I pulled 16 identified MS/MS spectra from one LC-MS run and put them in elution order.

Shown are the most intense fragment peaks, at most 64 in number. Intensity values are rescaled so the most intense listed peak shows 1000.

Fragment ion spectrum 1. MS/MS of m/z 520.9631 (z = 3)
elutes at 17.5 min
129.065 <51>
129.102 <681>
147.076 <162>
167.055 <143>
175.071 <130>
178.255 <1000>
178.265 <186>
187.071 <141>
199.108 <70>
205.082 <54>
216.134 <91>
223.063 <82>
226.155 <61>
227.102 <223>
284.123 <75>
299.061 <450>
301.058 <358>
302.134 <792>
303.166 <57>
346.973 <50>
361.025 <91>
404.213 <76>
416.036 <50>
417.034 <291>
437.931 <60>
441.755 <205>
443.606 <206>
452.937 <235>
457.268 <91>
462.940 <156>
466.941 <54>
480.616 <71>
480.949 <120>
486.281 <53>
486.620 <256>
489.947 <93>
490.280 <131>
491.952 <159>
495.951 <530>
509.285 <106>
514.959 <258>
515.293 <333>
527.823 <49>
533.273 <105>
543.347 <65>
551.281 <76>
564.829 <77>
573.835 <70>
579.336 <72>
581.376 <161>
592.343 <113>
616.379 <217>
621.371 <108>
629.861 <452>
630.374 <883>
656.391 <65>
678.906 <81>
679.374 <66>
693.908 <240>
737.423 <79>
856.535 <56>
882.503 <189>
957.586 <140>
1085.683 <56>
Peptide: SSKTFKPKKNIPEG - very high, 99%
Explained intensity: 48%
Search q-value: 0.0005
Fragment assignments:
- 147.076: a2
- 175.071: b2
- 187.071: y2-H2O
- 199.108: internal PE-CO
- 205.082: y2
- 216.134: internal SK
- 226.155: internal KP
- 227.102: internal PE
- 284.123: y3-H2O
- 302.134: y3
- 303.166: b3
- 404.213: b4
- 441.755: y8 2+
- 462.940: y12 3+
- 491.952: y13 3+
- 514.959: precursor-H2O 3+
- 515.293: precursor-H2O 3+ isotope
- 533.273: b5-H2O
- 551.281: b5
- 564.829: b10-H2O 2+
- 573.835: b10 2+
- 579.336: y10 2+
- 581.376: internal PKKNI
- 621.371: b11-H2O 2+
- 629.861: y11 2+
- 630.374: b11 2+
- 678.906: b12 2+
- 679.374: b6
- 693.908: y12 2+
- 737.423: y13 2+
- 882.503: y8

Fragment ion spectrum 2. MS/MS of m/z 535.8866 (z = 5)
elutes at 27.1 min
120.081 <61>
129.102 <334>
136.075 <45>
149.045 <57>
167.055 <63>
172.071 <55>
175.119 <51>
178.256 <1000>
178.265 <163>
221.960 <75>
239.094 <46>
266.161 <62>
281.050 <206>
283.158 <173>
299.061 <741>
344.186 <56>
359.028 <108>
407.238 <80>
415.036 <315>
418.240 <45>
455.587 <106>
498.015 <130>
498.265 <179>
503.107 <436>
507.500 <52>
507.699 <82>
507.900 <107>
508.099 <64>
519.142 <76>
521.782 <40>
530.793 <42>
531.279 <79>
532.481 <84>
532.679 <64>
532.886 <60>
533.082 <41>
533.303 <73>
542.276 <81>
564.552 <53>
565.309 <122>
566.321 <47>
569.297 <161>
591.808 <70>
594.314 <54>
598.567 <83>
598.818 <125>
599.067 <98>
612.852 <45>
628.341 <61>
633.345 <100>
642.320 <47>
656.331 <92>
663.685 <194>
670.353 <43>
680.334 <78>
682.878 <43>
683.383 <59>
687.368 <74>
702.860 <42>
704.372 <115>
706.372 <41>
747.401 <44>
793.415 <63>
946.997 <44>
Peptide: GNIHHKPGGGQVEVKSEKLDFKDR - very high, 99%
Explained intensity: 26%
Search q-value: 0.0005
Fragment assignments:
- 120.081: imm. F
- 172.071: b2
- 175.119: y1
- 283.158: y4 2+
- 344.186: b6 2+
- 418.240: y3
- 455.587: y11 3+
- 532.481: precursor-NH3 5+
- 532.679: precursor-NH3 5+ isotope
- 542.276: b11 2+
- 565.309: y4
- 569.297: y9 2+
- 591.808: b12 2+
- 633.345: y10 2+
- 656.331: b13 2+
- 663.685: y18 3+
- 680.334: y5
- 682.878: y11 2+
- 683.383: y11 2+ isotope
- 687.368: b6
- 704.372: b20 3+
- 747.401: y12 2+
- 793.415: y6

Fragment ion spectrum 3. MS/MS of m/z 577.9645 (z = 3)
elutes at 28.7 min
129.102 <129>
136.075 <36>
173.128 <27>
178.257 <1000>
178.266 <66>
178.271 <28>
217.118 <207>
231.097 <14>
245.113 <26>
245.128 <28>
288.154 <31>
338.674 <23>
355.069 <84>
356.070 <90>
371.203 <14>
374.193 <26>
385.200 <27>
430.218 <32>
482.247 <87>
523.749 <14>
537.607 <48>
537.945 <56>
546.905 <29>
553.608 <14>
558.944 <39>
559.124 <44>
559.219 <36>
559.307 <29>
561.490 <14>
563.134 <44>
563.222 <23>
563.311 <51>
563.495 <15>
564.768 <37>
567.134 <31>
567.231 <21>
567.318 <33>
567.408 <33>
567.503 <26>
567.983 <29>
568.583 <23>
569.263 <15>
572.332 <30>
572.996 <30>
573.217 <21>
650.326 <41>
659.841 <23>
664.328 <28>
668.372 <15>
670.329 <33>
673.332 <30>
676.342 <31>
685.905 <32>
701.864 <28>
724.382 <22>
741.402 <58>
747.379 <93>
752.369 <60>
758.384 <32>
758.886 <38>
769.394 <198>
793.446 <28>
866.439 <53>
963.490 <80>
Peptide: NPQSRSVPPSASHVAPT - high, 90%
Explained intensity: 24%
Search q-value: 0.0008
Fragment assignments:
- 217.118: y2
- 288.154: y3
- 385.200: b7 2+
- 664.328: b13-H2O 2+
- 670.329: b6
- 673.332: b13 2+
- 741.402: a7
- 752.369: b7-NH3
- 758.384: b15 2+
- 758.886: b15 2+ isotope
- 769.394: b7
- 866.439: b8
- 963.490: b9

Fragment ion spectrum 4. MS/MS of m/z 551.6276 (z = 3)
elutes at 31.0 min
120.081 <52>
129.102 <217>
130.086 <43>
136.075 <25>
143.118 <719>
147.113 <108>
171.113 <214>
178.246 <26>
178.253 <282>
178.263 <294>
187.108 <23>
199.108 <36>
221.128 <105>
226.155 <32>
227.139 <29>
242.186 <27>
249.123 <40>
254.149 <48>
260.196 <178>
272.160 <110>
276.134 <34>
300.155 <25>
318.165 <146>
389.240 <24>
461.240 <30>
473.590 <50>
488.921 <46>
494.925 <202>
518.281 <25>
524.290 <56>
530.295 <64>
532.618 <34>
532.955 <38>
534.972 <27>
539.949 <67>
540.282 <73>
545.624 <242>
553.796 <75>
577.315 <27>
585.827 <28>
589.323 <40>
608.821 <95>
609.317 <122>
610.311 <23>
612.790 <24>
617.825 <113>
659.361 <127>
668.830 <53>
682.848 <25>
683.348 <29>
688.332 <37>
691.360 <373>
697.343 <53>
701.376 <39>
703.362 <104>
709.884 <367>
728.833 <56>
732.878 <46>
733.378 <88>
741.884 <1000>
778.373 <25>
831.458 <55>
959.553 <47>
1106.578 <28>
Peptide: GLTFQM[Oxidation]KKNAEELK - very high, 99%
Explained intensity: 77%
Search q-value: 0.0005
Fragment assignments:
- 120.081: imm. F
- 129.102: y1-H2O
- 130.086: y1-NH3
- 143.118: a2
- 147.113: y1
- 171.113: b2
- 221.128: internal TF-CO
- 242.186: y2-H2O
- 249.123: internal TF
- 254.149: b3-H2O
- 260.196: y2
- 272.160: b3
- 276.134: internal FQ
- 389.240: y3
- 461.240: y11 3+
- 494.925: y12 3+
- 518.281: y4
- 530.295: precursor-CH4SO 3+
- 532.618: y13 3+
- 532.955: y13 3+ isotope
- 545.624: precursor-H2O 3+
- 553.796: y9 2+
- 585.827: y10-CH4SO 2+
- 589.323: y5
- 608.821: y10-H2O 2+
- 609.317: y10-NH3 2+
- 617.825: y10 2+
- 659.361: y11-CH4SO 2+
- 682.848: y11-NH3 2+
- 683.348: y11-NH3 2+ isotope
- 688.332: b12-H2O 2+
- 691.360: y11 2+
- 697.343: b12 2+
- 703.362: y6
- 709.884: y12-CH4SO 2+
- 732.878: y12-H2O 2+
- 741.884: y12 2+
- 831.458: y7
- 959.553: y8
- 1106.578: y9

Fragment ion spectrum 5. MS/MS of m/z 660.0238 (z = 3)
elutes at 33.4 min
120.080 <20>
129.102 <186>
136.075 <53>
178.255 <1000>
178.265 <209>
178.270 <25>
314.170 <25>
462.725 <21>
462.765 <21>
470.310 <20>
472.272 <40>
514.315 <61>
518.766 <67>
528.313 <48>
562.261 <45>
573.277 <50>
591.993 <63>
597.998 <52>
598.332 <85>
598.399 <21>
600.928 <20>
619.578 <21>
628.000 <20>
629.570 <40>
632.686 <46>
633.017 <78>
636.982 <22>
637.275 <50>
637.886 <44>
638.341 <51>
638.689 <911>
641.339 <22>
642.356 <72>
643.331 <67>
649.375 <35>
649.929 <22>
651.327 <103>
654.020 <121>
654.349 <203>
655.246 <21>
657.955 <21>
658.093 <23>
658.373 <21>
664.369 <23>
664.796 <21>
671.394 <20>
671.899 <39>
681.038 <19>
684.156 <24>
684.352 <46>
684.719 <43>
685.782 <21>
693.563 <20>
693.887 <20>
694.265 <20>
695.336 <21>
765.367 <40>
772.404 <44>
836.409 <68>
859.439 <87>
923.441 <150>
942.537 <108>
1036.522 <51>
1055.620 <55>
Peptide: ISRIKQSELSAKM[Oxidation]REW - high, 90%
Explained intensity: 42%
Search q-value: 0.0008
Fragment assignments:
- 462.765: b8-H2O 2+
- 470.310: b4
- 518.766: y8 2+
- 528.313: b9 2+
- 573.277: y4-CH4SO
- 598.399: b5
- 637.275: y4
- 638.689: precursor-CH4SO 3+
- 654.020: precursor-H2O 3+
- 654.349: precursor-NH3 3+
- 671.394: b12 2+
- 765.367: y5
- 772.404: y6-CH4SO
- 836.409: y6
- 859.439: y7-CH4SO
- 923.441: y7
- 942.537: b8
- 1036.522: y8
- 1055.620: b9

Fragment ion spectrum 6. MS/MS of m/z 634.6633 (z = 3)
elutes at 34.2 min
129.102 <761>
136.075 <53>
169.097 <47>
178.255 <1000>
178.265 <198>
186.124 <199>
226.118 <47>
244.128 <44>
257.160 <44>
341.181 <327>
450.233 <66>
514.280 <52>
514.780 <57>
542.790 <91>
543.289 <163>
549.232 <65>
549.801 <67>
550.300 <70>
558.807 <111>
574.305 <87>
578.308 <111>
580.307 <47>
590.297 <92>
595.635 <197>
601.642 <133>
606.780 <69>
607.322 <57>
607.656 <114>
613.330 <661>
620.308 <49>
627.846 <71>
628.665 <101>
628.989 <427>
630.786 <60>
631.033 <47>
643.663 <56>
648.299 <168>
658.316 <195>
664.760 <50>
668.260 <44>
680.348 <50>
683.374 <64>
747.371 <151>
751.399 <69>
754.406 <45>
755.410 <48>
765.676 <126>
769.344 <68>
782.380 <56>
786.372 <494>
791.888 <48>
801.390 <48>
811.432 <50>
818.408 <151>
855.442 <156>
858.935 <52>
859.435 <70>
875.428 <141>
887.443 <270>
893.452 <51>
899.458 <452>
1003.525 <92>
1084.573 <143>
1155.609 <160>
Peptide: KGSEM[Oxidation]VVAGKLQDRGPDV - very high, 99%
Explained intensity: 58%
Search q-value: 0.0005
Fragment assignments:
- 169.097: b2-NH3
- 186.124: b2
- 257.160: internal AGK
- 450.233: y8 2+
- 514.280: y9 2+
- 514.780: y9 2+ isotope
- 542.790: y10 2+
- 543.289: y5
- 549.232: b5
- 549.801: b11-H2O 2+
- 550.300: b11-H2O 2+ isotope
- 558.807: b11 2+
- 578.308: y11 2+
- 613.330: precursor-CH4SO 3+
- 620.308: a6
- 627.846: y12 2+
- 628.665: precursor-H2O 3+
- 628.989: precursor-NH3 3+
- 648.299: b6
- 658.316: y6
- 680.348: b13 2+
- 683.374: b7-CH4SO
- 747.371: b7
- 754.406: b8-CH4SO
- 769.344: y7-NH3
- 786.372: y7
- 811.432: b9-CH4SO
- 818.408: b8
- 855.442: y17-CH4SO 2+
- 858.935: y16 2+
- 859.435: y16 2+ isotope
- 875.428: b9
- 887.443: y17 2+
- 899.458: y8
- 1003.525: b10
- 1084.573: y10
- 1155.609: y11

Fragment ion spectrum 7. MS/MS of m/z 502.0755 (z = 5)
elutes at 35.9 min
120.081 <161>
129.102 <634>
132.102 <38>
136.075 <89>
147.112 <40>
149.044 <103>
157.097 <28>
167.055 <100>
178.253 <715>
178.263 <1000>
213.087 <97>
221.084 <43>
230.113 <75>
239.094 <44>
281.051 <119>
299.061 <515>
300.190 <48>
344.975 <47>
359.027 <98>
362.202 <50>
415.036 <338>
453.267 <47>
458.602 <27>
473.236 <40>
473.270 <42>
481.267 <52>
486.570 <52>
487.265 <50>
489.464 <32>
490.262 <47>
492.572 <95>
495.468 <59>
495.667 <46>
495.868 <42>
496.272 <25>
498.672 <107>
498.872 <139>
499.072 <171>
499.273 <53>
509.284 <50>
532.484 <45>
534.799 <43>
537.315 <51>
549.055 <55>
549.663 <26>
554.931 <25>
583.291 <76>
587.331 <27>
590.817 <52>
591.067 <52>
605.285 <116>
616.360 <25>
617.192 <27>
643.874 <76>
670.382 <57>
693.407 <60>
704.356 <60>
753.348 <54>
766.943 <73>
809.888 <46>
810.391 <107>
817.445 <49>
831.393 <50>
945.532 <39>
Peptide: KEGGPNNHLLKNMKKIVDQNTK - high, 90%
Explained intensity: 24%
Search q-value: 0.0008
Fragment assignments:
- 129.102: y1-H2O
- 147.112: y1
- 362.202: y3
- 473.236: y4-NH3
- 473.270: y8 2+
- 490.262: y4
- 498.672: precursor-NH3 5+
- 498.872: precursor-NH3 5+ isotope
- 499.072: precursor-NH3 5+ 2nd isotope
- 499.273: precursor-NH3 5+ 3rd isotope
- 537.315: y9 2+
- 605.285: y5
- 704.356: y6
- 817.445: y7
- 945.532: y8

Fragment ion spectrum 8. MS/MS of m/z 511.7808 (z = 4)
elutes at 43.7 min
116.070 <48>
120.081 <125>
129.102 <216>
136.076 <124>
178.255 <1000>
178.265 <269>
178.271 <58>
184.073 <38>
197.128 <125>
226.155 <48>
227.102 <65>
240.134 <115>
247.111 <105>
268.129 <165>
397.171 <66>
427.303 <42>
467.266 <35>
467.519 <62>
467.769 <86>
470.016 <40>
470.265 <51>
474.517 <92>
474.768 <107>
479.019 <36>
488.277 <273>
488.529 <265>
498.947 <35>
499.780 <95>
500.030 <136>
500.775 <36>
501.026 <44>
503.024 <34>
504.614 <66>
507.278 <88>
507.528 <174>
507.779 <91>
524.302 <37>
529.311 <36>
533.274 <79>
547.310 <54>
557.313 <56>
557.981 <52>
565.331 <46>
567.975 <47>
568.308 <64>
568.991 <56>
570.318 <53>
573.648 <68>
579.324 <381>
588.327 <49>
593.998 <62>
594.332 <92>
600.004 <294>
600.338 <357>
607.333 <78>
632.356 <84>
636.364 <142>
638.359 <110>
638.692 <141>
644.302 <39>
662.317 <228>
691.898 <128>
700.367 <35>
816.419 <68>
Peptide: [Gln->pyro-Glu]-QLTGYRVRVTPKEKTGPM - high, 90%
Explained intensity: 36%
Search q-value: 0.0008
Fragment assignments:
- 136.076: imm. Y
- 197.128: a2
- 247.111: y2
- 470.265: b8-H2O 2+
- 504.614: b13 3+
- 507.278: precursor-H2O 4+
- 507.528: precursor-NH3 4+
- 507.779: precursor-NH3 4+ isotope
- 533.274: y5
- 547.310: b14 3+
- 570.318: b10-H2O 2+
- 573.648: y15 3+
- 579.324: b10 2+
- 600.004: b16 3+
- 600.338: b16 3+ isotope
- 607.333: y16 3+
- 632.356: b17 3+
- 644.302: y6-H2O
- 662.317: y6
- 691.898: b12 2+

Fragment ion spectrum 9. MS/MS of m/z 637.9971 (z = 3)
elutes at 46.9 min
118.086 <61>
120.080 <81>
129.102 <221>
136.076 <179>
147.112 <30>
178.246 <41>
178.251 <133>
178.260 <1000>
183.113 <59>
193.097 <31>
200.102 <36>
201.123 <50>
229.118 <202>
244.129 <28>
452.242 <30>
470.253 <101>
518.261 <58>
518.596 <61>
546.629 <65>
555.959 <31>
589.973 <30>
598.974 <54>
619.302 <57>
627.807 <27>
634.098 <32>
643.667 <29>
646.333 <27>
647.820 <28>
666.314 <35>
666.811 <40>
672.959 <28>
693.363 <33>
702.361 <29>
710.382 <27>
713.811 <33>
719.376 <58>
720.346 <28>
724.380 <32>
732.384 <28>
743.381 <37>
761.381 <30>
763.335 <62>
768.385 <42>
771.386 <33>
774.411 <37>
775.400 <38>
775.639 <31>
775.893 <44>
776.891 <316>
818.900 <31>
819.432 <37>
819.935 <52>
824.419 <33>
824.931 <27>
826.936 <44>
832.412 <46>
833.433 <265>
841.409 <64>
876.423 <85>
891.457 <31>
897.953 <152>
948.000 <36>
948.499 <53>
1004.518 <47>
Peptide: AQRDYELKKAAYDIEV - very high, 99%
Explained intensity: 31%
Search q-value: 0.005
Fragment assignments:
- 118.086: y1
- 136.076: imm. Y
- 200.102: b2
- 229.118: y2-H2O
- 719.376: b12 2+
- 763.335: b6
- 768.385: b13-NH3 2+
- 776.891: b13 2+
- 833.433: b14 2+
- 876.423: b7
- 897.953: b15 2+
- 1004.518: b8

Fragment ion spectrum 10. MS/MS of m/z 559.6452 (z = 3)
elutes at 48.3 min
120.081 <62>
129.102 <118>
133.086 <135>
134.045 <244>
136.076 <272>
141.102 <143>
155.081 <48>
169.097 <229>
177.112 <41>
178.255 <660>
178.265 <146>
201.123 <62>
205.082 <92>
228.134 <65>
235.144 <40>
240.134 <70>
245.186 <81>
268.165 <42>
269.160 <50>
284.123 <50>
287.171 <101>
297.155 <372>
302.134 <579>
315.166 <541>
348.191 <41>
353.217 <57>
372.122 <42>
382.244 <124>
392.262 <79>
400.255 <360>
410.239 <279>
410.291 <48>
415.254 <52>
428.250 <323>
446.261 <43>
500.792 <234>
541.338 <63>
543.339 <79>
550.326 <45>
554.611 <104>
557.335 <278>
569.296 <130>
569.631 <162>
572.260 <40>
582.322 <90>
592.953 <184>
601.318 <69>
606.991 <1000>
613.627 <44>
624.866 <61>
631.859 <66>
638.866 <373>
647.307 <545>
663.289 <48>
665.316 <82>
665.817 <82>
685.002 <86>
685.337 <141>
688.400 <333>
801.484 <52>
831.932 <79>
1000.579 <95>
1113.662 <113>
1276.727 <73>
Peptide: KKGSITSVQAIYVPAD - very high, 99%
Explained intensity: 37%
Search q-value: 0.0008
Fragment assignments:
- 129.102: b2 2+
- 134.045: y1
- 136.076: imm. Y
- 205.082: y2
- 268.165: internal VPA
- 284.123: y3-H2O
- 297.155: internal SVQ-H2O
- 302.134: y3
- 315.166: internal SVQ
- 348.191: internal AIY
- 500.792: b10 2+
- 557.335: b11 2+
- 638.866: b12 2+
- 688.400: b13 2+
- 801.484: b8
- 1000.579: b10
- 1113.662: b11
- 1276.727: b12

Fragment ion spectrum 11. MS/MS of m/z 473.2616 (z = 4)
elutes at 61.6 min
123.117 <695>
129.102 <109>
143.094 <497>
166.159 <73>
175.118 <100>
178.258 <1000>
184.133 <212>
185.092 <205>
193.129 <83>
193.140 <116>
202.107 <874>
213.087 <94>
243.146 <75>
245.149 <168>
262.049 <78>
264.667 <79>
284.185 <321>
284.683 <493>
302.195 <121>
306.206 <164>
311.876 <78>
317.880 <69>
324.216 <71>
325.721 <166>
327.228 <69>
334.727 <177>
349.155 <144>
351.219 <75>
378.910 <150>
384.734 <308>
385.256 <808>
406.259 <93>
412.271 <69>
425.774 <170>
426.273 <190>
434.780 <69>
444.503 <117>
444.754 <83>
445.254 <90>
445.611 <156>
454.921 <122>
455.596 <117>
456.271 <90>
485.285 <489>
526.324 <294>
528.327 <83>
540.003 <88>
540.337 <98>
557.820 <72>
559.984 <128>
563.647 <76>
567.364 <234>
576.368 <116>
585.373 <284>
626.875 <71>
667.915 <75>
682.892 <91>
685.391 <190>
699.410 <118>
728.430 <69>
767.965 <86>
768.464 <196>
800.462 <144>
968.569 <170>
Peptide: DPDVVHIWKTNSLPLR - very high, 99%
Explained intensity: 25%
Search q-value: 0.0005
Fragment assignments:
- 175.118: y1
- 185.092: a2
- 193.129: y3 2+
- 213.087: b2
- 284.185: y5-H2O 2+
- 385.256: y3
- 444.503: y15 4+
- 444.754: y15 4+ isotope
- 455.596: y11 3+
- 456.271: y8-NH3 2+
- 557.820: y9 2+
- 559.984: y14 3+
- 567.364: y5-H2O
- 585.373: y5
- 682.892: y11 2+
- 699.410: y6
- 800.462: y7

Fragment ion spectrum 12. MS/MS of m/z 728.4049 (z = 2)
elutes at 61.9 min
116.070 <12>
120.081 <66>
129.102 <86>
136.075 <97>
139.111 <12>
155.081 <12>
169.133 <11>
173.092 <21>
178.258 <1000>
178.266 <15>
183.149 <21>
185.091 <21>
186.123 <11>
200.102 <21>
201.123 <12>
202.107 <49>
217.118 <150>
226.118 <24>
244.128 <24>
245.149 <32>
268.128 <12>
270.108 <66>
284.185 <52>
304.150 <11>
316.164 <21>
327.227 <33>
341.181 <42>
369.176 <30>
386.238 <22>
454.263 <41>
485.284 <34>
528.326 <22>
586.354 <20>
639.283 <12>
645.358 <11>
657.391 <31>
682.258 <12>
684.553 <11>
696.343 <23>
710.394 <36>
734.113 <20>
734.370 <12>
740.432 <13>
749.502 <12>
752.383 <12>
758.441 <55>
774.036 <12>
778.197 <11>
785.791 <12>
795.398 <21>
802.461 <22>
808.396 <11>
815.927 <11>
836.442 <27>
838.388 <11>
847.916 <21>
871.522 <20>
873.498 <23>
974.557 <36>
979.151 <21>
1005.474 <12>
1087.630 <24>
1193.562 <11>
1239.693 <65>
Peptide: GPDVLTATVSGKLPT - very high, 99%
Explained intensity: 18%
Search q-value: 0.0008
Fragment assignments:
- 155.081: b2
- 217.118: y2
- 270.108: b3
- 341.181: a4
- 369.176: b4
- 802.461: y8
- 836.442: b9-H2O
- 873.498: y9
- 974.557: y10
- 1087.630: y11
- 1239.693: b13

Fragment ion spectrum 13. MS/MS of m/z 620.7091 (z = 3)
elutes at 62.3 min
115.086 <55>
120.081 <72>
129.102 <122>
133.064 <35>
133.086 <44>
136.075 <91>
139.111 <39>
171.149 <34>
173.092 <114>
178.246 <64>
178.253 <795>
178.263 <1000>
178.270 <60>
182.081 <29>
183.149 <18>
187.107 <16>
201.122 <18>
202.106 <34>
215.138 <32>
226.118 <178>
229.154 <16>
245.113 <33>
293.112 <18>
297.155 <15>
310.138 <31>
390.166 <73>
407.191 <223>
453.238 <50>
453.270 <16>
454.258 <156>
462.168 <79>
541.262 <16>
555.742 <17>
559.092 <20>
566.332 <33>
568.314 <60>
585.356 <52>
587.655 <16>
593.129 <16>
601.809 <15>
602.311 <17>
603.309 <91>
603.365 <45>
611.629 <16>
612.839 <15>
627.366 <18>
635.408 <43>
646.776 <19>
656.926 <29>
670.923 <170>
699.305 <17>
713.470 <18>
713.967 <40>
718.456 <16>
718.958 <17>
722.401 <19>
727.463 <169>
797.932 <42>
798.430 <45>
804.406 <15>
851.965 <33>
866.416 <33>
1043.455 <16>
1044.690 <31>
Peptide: KKLPLHLTLPQALPQY - high, 90%
Explained intensity: 22%
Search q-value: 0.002
Fragment assignments:
- 129.102: b2 2+
- 136.075: imm. Y
- 182.081: y1
- 293.112: y2-NH3
- 297.155: internal PQA
- 310.138: y2
- 390.166: y3-NH3
- 407.191: y3
- 635.408: b11 2+
- 670.923: b12 2+
- 718.456: b13-H2O 2+
- 718.958: b13-NH3 2+
- 727.463: b13 2+
- 1044.690: b9

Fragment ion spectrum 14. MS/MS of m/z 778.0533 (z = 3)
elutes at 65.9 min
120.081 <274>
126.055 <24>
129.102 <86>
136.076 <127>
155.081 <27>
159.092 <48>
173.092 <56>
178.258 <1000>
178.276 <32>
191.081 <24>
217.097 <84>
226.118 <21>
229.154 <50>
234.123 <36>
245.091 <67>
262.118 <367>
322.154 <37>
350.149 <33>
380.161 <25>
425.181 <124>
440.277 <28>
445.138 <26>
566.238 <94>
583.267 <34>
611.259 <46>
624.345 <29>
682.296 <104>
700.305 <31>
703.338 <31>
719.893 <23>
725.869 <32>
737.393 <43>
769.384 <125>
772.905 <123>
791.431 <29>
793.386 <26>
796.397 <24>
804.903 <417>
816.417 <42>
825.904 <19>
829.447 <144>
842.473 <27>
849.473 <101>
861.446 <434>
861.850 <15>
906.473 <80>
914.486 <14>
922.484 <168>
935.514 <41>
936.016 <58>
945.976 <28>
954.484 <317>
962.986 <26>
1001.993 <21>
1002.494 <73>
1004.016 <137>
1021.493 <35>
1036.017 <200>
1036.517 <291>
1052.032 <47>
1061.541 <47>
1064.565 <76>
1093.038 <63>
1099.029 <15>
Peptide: FNYWIASSRSVDLQTRIM[Oxidation]E - very high, 99%
Explained intensity: 61%
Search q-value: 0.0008
Fragment assignments:
- 120.081: imm. F
- 136.076: imm. Y
- 159.092: imm. W
- 234.123: a2
- 245.091: b2-NH3
- 262.118: b2
- 322.154: internal YW-CO
- 350.149: internal YW
- 425.181: b3
- 583.267: a4
- 611.259: b4
- 725.869: y12 2+
- 769.384: y13 2+
- 772.905: y14-CH4SO 2+
- 793.386: y6
- 804.903: y14 2+
- 825.904: b14-NH3 2+
- 829.447: y15-CH4SO 2+
- 842.473: y7-CH4SO
- 861.446: y15 2+
- 906.473: y7
- 922.484: y16-CH4SO 2+
- 945.976: y16-NH3 2+
- 954.484: y16 2+
- 962.986: b16 2+
- 1004.016: y17-CH4SO 2+
- 1021.493: y8
- 1036.017: y17 2+
- 1036.517: y17 2+ isotope
- 1093.038: b18 2+

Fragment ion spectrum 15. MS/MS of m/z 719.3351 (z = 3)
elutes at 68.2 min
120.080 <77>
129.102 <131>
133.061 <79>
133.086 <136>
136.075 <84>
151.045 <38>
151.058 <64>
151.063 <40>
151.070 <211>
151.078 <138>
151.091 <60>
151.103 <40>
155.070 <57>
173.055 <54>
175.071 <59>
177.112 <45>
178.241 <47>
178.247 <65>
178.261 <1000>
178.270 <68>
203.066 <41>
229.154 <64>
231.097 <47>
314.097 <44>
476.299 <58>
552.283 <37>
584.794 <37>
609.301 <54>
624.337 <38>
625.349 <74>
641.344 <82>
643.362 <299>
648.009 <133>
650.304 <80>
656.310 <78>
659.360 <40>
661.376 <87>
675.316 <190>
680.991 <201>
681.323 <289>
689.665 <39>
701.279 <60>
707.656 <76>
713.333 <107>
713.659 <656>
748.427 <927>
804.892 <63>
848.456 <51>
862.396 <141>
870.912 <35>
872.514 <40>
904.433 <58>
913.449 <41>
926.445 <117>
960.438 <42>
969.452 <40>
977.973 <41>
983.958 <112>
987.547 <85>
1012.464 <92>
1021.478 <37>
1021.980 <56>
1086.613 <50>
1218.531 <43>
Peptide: DSEEEIREAFRVFDKDGN - high, 90%
Explained intensity: 30%
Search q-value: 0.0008
Fragment assignments:
- 120.080: imm. F
- 133.061: y1
- 173.055: y2-NH3
- 175.071: a2
- 203.066: b2
- 314.097: b3-H2O
- 584.794: y10 2+
- 680.991: y17 3+
- 681.323: y17 3+ isotope
- 713.333: precursor-H2O 3+
- 713.659: precursor-NH3 3+
- 804.892: b13 2+
- 862.396: b14 2+
- 904.433: y15-NH3 2+
- 926.445: b15 2+
- 983.958: b16 2+
- 1012.464: b17 2+

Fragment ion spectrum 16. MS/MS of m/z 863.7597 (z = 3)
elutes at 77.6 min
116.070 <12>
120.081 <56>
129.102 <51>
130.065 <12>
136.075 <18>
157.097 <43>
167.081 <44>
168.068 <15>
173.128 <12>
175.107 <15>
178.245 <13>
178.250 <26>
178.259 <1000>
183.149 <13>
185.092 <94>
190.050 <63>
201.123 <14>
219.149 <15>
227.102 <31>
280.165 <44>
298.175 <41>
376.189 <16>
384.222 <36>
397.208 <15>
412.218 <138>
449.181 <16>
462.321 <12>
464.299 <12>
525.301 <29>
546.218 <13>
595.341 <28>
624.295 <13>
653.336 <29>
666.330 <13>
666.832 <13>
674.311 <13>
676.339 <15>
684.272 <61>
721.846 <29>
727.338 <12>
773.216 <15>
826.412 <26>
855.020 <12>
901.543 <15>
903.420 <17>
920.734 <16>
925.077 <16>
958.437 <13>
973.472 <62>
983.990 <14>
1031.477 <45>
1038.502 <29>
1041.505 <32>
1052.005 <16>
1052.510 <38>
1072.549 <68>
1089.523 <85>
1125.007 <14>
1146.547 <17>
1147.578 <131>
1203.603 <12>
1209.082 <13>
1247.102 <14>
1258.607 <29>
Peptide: PSLNPDGFEKAASQPGELKDWFVG - high, 90%
Explained intensity: 33%
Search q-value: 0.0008
Fragment assignments:
- 120.081: imm. F
- 157.097: a2
- 167.081: b2-H2O
- 175.107: y2
- 185.092: b2
- 280.165: b3-H2O
- 298.175: b3
- 376.189: y6 2+
- 384.222: a4
- 397.208: internal PGEL
- 412.218: b4
- 449.181: internal DWF
- 525.301: internal PGELK
- 546.218: internal PDGFE
- 624.295: b6
- 674.311: internal PDGFEK
- 721.846: b14 2+
- 983.990: b19 2+
- 1041.505: b20 2+
- 1089.523: y20 2+
- 1146.547: y21 2+
- 1147.578: y10
- 1258.607: y11-NH3

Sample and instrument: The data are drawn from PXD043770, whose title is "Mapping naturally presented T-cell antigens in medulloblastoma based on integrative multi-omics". Sample: Homo sapiens. Immunopeptidomics atlas of medulloblastoma: HLA class I and class II peptides were immunoprecipitated from tumors of patients and sequenced by LC-MS/MS to find tumor-associated antigens, compared against a benign immunopeptidome database and integrated with transcriptomic and epigenetic data. Each tumor gives HLA class I and, for some, class II eluates, often with repeated injections. Note that the peptides were measured with no protease digestion. Setup: Orbitrap Fusion Lumos, HCD.